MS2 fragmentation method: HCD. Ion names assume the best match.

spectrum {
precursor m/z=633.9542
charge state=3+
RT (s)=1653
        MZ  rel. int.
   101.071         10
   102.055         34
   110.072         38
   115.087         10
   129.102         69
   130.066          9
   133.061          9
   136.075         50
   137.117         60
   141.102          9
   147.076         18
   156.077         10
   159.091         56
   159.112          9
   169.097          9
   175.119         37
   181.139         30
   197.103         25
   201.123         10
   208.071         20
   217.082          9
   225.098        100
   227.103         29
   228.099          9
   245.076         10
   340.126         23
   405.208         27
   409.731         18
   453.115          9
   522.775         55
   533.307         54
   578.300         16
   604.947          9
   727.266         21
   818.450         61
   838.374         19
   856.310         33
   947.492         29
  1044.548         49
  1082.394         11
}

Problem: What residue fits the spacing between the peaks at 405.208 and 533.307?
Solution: The two peaks differ by 128.099; this matches lysine (K), residue mass 128.095.

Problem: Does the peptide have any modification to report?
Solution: None to report.

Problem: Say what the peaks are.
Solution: y1 (175.119) | y3 (405.208) | y4 (533.307) | y6 (818.450) | y6^2 (409.731) | y7 (947.492) | y8 (1044.548) | y8^2 (522.775) | y14^2 (838.374) | y15^3 (604.947) | b2 (225.098) | b3 (340.126) | b7 (727.266) | b8 (856.310) | b10 (1082.394) | y9-18^2 (578.300) | a2 (197.103) | int(TD) (217.082) | int(EP) (227.103) | int(DE) (245.076) | imm E (102.055) | imm H (110.072) | imm W (159.091)

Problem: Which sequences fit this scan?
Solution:
* SHDGNTDEPEWVKTER: 99%